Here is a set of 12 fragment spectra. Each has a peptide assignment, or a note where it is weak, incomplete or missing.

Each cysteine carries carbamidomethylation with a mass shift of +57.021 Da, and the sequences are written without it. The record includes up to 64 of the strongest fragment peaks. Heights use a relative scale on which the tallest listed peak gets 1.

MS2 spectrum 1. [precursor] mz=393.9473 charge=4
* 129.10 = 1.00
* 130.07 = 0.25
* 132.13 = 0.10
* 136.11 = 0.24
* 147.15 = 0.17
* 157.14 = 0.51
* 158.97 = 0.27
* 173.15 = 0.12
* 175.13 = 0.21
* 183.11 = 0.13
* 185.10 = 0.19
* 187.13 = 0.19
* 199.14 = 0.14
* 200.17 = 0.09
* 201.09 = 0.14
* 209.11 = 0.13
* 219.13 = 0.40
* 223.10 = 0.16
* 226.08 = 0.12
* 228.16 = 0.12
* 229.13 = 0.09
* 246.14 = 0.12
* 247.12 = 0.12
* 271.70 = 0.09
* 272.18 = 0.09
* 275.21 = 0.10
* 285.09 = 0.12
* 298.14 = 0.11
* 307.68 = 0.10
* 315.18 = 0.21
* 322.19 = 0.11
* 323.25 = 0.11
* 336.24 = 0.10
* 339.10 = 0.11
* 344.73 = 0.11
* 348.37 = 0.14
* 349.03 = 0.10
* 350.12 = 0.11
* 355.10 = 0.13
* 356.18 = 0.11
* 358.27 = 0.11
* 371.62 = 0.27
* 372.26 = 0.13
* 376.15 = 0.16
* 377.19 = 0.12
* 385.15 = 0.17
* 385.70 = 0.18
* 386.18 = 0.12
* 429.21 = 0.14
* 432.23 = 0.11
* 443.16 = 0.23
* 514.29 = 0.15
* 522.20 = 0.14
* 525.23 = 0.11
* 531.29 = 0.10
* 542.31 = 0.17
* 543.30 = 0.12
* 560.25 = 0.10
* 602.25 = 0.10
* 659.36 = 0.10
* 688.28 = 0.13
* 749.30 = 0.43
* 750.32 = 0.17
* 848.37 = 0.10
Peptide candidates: {"QELAVFCSPEPPAK": "45%", "QEDDLANINQWVK": "20%", "something else": "35%"}
Peak annotations (top candidate):
* 147.15 = y1
* 315.18 = y3
* 443.16 = y8 2+
* 688.28 = b6
* 848.37 = b7
* 129.10 = y1-H2O

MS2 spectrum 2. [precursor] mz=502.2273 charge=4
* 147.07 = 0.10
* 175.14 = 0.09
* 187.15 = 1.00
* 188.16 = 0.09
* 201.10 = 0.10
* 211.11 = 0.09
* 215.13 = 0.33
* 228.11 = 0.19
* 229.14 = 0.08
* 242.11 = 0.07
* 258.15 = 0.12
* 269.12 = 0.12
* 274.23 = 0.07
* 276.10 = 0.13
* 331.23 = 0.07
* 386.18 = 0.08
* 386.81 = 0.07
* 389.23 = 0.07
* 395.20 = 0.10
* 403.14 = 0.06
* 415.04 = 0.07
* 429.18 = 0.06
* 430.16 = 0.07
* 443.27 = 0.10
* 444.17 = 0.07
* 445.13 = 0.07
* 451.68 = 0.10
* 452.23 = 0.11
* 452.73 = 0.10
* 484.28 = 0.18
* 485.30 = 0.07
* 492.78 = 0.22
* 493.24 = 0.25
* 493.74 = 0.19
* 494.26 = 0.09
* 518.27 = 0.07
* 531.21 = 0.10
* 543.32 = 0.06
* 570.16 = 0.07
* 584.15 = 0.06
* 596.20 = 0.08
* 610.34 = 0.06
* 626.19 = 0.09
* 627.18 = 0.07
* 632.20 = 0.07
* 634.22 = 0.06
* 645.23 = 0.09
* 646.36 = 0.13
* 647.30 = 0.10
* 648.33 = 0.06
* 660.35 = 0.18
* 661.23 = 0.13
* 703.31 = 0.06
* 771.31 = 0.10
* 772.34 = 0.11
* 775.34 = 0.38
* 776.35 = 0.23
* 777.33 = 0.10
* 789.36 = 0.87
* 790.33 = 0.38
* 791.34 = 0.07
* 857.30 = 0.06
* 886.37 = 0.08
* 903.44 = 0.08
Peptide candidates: {"LSEVEEAQEASM(ox)ETDPKP": "45%", "something else": "55%"}
Peak annotations:
* 660.35 = y12 2+
* 789.36 = y14 2+
* 201.10 = b2
* 429.18 = b4
* 215.13 = b4 2+
* 886.37 = b8
* 903.44 = y16 2+ or y8-NH3

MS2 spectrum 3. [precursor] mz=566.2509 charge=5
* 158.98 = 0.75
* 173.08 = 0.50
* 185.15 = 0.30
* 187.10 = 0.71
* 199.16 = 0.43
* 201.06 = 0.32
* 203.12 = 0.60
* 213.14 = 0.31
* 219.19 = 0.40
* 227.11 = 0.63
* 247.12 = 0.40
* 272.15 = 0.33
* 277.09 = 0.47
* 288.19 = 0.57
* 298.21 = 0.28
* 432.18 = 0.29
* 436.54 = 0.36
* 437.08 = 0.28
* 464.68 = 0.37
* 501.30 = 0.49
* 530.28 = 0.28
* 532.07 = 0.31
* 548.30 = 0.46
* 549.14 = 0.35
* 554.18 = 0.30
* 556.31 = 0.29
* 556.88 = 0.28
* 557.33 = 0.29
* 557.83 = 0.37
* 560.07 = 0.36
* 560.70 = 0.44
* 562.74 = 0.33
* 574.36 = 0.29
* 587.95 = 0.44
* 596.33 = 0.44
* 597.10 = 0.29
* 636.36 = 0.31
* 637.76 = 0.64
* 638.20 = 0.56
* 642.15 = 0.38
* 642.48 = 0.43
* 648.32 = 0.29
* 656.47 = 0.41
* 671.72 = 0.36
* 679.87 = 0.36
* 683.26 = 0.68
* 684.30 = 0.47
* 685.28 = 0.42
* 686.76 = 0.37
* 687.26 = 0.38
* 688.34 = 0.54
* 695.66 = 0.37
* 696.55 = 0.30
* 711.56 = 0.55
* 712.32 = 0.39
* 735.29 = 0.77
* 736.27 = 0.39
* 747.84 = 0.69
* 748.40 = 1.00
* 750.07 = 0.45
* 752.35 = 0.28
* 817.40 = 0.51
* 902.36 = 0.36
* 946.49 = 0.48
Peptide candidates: {"GGHTEVDNCRYTYSEWHSFTQPR": "90%"}
Peak annotations:
* 272.15 = y2
* 501.30 = y4
* 648.32 = y5
* 735.29 = y6
* 437.08 = y7 2+
* 695.66 = b12 2+
* 562.74 = precursor-H2O 5+
* 158.98 = imm(W)
* 736.27 = y6 isotope

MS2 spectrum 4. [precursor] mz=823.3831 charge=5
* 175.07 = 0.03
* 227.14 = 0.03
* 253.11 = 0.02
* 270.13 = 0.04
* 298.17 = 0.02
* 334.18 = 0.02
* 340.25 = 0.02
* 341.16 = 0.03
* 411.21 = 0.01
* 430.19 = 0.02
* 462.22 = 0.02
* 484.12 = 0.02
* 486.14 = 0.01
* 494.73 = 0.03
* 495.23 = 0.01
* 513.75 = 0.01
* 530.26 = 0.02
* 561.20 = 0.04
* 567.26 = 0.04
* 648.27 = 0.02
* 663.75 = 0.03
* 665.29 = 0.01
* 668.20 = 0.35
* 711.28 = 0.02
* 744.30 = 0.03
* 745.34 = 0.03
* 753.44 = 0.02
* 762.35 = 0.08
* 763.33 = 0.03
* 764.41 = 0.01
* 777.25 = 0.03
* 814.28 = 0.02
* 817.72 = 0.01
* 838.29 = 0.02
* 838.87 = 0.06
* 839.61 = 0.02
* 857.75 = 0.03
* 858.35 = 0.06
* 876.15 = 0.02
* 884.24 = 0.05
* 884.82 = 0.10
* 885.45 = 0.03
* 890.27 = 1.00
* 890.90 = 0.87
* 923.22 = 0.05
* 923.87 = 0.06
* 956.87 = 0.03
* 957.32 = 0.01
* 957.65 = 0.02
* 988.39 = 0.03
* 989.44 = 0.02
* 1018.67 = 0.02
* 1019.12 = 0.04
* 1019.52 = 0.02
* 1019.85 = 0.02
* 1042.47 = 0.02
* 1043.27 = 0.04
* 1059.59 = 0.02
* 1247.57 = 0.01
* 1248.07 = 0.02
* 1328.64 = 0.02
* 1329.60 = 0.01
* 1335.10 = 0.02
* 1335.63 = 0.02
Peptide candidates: {"WM(ox)QVSNPEAGETVPGGQAQTGASTESGRQEWSSTHPRR": "90%"}
Peak annotations:
* 175.07 = y1
* 777.25 = y21 3+
* 838.87 = y23 3+
* 890.27 = y25 3+
* 923.22 = y26 3+
* 956.87 = y27 3+
* 334.18 = b2
* 561.20 = b4
* 762.35 = b6
* 988.39 = b8
* 1059.59 = b9
* 1043.27 = b20 2+
* 744.30 = b6-H2O
* 745.34 = b6-NH3
* 763.33 = b6 isotope
* 989.44 = b8 isotope

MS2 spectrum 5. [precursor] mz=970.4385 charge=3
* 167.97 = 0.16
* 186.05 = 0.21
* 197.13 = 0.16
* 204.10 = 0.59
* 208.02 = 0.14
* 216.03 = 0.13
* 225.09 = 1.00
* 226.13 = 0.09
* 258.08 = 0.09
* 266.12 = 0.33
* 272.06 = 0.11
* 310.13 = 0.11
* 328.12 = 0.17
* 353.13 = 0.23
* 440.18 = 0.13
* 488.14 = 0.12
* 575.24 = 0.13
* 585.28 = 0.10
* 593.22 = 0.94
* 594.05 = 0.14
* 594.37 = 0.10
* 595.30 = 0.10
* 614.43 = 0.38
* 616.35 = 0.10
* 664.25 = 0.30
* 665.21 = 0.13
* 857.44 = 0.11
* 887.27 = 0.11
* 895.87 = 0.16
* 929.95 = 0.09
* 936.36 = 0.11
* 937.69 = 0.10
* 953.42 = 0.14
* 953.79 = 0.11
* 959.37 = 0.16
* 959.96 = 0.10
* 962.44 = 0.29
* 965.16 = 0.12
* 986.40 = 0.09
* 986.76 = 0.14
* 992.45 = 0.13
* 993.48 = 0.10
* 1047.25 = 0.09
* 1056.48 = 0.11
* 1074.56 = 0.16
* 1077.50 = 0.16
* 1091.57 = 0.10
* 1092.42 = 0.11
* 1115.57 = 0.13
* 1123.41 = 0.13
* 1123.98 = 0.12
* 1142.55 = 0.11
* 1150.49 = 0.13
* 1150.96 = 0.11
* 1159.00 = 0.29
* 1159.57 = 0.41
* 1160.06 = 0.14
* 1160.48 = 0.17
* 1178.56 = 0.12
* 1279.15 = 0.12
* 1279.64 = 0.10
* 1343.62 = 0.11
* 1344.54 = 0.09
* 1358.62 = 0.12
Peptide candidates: {"SHKSYSCQVTHEGSTVEKTVAPTECS": "90%"}
Peak annotations:
* 266.12 = y2
* 593.22 = y5
* 664.25 = y6
* 992.45 = y9
* 1279.15 = y23 2+
* 225.09 = b2
* 353.13 = b3
* 440.18 = b4
* 1077.50 = b9
* 1178.56 = b10
* 959.37 = b17 2+
* 1123.41 = b20 2+
* 1159.00 = b21 2+
* 575.24 = y5-H2O
* 857.44 = y16-H2O 2+
* 585.28 = b5-H2O
* 197.13 = a2
* 594.05 = y5 isotope
* 665.21 = y6 isotope
* 993.48 = y9 isotope

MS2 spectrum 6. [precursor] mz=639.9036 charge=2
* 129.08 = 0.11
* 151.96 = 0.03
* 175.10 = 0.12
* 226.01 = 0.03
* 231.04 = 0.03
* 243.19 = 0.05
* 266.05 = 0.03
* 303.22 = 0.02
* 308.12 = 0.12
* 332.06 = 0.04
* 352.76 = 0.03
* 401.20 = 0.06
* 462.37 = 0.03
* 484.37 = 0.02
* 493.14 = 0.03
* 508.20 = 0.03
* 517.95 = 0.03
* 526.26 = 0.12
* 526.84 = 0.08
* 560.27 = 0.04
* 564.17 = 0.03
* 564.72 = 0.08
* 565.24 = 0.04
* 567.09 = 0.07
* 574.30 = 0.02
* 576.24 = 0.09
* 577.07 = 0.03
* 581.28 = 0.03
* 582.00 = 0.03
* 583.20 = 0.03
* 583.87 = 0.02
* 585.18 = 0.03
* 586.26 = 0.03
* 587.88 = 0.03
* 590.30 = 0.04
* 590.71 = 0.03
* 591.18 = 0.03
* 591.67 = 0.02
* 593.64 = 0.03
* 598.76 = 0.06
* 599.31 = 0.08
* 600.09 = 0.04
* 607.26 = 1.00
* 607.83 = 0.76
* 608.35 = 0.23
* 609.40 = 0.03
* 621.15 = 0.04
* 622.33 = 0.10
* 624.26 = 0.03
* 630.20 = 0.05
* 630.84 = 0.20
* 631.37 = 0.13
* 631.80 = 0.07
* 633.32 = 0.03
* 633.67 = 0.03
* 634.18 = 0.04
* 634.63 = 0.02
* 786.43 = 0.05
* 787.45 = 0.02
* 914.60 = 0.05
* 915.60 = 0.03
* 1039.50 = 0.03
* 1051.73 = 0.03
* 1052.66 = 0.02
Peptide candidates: {"EIRLHKLTLR": "90%"}
Peak annotations:
* 175.10 = y1
* 243.19 = b2
* 630.84 = precursor-H2O 2+

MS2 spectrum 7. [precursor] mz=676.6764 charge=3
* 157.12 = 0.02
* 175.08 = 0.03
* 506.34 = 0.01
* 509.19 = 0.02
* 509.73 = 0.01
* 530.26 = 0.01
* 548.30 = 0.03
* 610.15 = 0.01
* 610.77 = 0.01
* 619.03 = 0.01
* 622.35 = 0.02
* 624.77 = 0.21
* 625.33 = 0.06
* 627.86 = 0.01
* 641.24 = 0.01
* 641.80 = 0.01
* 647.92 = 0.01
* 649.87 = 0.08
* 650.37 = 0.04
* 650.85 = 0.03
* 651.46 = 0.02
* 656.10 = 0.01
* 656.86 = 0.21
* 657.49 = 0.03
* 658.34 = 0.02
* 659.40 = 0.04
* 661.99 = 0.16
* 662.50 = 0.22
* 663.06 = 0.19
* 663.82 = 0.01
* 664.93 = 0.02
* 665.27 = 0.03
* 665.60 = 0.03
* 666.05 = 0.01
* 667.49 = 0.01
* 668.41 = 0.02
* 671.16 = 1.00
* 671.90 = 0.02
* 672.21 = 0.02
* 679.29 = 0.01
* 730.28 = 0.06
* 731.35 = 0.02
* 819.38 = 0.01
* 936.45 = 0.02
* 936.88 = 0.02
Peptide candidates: {"RNQTTEMRPERQPQTR": "90%"}
Peak annotations:
* 175.08 = y1
* 649.87 = y10 2+
* 624.77 = y15 3+
* 730.28 = b6
* 157.12 = y1-H2O
* 731.35 = b6 isotope

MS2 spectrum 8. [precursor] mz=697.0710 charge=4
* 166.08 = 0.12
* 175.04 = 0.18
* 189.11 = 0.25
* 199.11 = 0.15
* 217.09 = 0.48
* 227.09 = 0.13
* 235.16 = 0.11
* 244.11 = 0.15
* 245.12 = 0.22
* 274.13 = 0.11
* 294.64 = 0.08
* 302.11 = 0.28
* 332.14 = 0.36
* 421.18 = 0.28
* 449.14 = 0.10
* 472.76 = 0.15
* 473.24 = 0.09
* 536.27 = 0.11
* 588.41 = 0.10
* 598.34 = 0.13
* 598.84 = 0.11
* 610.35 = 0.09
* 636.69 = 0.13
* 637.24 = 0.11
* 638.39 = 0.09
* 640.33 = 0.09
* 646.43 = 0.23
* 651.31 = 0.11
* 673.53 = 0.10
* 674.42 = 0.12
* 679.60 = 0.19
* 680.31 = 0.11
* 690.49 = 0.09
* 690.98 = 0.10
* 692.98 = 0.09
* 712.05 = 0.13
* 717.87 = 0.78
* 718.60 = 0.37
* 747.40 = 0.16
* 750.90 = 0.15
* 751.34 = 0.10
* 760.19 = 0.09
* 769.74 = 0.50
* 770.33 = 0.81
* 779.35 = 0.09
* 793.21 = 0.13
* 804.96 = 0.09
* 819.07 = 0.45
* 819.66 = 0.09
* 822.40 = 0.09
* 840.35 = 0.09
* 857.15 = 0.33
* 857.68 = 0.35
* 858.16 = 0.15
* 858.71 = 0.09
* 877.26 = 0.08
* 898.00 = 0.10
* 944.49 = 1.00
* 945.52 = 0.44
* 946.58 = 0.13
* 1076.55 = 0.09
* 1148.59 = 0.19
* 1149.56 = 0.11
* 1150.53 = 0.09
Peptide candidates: {"SEDFGVNEDLADSDARALYEAGERR": "99%"}
Peak annotations:
* 175.04 = y1
* 588.41 = y5
* 747.40 = y13 2+
* 804.96 = y14 2+
* 840.35 = y15 2+
* 717.87 = y19 3+
* 750.90 = y20 3+
* 769.74 = y21 3+
* 819.07 = y22 3+
* 857.15 = y23 3+
* 217.09 = b2
* 332.14 = b3
* 536.27 = b5
* 690.49 = b13 2+
* 199.11 = b2-H2O
* 944.49 = b18-H2O 2+
* 189.11 = a2

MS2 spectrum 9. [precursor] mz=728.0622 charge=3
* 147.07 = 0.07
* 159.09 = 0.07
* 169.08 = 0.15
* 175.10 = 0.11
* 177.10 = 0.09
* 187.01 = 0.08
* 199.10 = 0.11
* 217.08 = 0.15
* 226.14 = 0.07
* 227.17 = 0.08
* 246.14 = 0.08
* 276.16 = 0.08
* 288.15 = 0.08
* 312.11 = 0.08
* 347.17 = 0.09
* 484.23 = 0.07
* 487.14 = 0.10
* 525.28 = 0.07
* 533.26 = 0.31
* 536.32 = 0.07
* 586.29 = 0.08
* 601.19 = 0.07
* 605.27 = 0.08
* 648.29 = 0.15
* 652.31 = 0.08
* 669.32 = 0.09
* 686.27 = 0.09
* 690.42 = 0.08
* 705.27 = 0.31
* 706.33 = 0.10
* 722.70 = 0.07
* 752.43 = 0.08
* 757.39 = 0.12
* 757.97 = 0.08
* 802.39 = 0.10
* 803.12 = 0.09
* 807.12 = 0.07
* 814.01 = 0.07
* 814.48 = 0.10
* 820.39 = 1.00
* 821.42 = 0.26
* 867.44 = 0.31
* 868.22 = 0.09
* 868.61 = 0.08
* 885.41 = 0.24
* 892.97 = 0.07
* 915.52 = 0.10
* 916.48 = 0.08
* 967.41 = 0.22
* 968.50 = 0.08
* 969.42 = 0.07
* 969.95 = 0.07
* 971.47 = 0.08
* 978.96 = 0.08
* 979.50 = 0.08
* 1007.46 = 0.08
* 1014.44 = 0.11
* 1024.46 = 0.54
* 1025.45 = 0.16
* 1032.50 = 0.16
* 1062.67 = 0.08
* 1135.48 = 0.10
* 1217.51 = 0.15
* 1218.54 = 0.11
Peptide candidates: {"LMSSHLPIQIFTKAFFSSK": "90%"}
Peak annotations:
* 147.07 = y1
* 686.27 = y6
* 814.48 = y7
* 915.52 = y8
* 1062.67 = y9
* 757.39 = y13 2+
* 814.01 = y14 2+
* 969.95 = y17 2+
* 690.42 = y18 3+
* 669.32 = b6
* 1007.46 = b9
* 227.17 = b2-H2O
* 217.08 = a2 or y2-NH3

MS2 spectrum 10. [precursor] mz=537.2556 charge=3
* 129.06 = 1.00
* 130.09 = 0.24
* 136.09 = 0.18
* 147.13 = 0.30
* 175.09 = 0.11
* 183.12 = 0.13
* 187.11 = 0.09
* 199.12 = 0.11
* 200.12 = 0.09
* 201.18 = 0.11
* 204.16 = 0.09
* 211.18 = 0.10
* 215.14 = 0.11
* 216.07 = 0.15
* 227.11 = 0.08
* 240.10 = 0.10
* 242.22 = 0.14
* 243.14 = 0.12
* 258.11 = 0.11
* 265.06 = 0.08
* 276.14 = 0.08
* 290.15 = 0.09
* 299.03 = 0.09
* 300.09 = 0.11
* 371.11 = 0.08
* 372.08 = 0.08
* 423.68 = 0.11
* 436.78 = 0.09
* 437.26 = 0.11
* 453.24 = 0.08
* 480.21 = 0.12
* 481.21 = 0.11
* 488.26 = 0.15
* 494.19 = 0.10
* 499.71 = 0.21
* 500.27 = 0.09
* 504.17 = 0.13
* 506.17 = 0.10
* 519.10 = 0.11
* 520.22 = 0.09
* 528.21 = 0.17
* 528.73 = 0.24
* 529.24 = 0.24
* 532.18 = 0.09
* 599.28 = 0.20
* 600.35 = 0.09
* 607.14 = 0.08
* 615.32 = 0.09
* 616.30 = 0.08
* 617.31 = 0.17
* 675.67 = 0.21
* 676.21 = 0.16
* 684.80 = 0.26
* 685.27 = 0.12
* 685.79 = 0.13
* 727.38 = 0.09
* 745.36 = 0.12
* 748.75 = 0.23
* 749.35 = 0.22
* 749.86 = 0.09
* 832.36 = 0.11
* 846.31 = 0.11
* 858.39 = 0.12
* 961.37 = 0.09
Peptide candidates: {"EGAGAAAAAAGPDGAPEAR": "85%", "something else": "15%"}
Peak annotations:
* 175.09 = y1
* 187.11 = b2
* 258.11 = b3
* 528.21 = b7
* 599.28 = b8
* 371.11 = b10 2+
* 240.10 = b3-H2O
* 506.17 = y11 2+ or b13 2+

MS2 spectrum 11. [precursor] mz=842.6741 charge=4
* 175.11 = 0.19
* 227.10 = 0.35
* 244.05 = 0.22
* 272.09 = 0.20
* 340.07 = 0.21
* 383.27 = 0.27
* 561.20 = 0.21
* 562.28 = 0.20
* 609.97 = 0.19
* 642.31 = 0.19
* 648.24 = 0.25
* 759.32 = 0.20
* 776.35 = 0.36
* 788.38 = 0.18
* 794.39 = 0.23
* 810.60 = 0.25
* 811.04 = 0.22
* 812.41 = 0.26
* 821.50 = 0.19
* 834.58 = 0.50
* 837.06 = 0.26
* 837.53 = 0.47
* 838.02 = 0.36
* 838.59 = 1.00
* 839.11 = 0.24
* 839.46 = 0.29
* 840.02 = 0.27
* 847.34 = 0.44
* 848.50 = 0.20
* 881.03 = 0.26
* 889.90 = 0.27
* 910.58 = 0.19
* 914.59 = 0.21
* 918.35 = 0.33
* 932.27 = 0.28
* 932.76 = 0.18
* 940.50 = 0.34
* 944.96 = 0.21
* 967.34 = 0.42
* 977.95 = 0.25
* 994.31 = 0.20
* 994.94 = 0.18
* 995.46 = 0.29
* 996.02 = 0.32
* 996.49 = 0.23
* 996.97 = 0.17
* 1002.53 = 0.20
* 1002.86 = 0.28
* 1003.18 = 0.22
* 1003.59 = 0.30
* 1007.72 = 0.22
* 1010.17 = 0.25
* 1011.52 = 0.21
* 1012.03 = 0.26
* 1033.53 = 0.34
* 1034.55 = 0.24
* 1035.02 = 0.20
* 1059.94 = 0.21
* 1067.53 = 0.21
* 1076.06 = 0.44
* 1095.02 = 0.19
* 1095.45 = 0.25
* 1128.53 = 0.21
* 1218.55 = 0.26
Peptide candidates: {"ETVILRLDQGNLHTSVSSAQGQDAAQSEEKR": "90%"}
Peak annotations:
* 175.11 = y1
* 561.20 = y4
* 648.24 = y5
* 776.35 = y6
* 847.34 = y7
* 918.35 = y8
* 1033.53 = y9
* 1218.55 = y11
* 609.97 = y11 2+
* 889.90 = y17 2+
* 940.50 = b8
* 1012.03 = b19 2+
* 1076.06 = b20 2+
* 759.32 = y6-NH3
* 837.06 = y16-H2O 2+
* 1002.53 = b19-H2O 2+
* 1095.02 = b21-H2O 2+
* 848.50 = y7 isotope
* 1034.55 = y9 isotope

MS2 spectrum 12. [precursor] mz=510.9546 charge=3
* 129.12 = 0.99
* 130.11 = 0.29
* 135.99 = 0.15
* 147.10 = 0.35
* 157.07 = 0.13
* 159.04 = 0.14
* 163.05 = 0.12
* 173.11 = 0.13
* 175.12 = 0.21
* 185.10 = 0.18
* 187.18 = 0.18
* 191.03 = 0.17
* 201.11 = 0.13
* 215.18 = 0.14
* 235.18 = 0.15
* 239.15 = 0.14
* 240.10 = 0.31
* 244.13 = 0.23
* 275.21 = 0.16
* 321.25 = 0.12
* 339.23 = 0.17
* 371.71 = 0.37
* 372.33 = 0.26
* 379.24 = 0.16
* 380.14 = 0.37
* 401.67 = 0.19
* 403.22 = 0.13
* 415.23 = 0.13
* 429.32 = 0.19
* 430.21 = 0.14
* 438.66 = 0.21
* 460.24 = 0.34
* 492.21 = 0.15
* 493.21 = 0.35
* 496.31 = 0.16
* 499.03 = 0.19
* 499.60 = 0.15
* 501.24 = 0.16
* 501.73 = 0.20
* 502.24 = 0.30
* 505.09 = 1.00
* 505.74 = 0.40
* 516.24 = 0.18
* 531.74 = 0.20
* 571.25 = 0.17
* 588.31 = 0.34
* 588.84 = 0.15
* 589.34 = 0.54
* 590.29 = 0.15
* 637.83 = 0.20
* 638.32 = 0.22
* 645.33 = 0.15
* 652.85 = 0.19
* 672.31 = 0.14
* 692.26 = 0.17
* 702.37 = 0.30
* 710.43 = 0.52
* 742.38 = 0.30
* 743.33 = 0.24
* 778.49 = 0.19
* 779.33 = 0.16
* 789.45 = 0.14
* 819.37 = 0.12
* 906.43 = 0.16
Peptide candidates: {"QKVLADSSLEGQKK": "99%"}
Peak annotations:
* 147.10 = y1
* 275.21 = y2
* 403.22 = y3
* 460.24 = y4
* 589.34 = y5
* 702.37 = y6
* 789.45 = y7
* 438.66 = y8 2+
* 496.31 = y9 2+
* 531.74 = y10 2+
* 588.31 = y11 2+
* 637.83 = y12 2+
* 235.18 = b4 2+
* 742.38 = b7
* 371.71 = b7 2+
* 415.23 = b8 2+
* 239.15 = b2-H2O
* 240.10 = b2-NH3
* 339.23 = b3-NH3
* 129.12 = y1-H2O or b2 2+
* 505.09 = precursor-H2O 3+
* 590.29 = y5 isotope

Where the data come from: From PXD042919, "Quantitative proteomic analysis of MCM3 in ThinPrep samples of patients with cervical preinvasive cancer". The sample was obtained from Homo sapiens. For digestion, trypsin was used. Fragment m/z values are accurate only to about 0.5.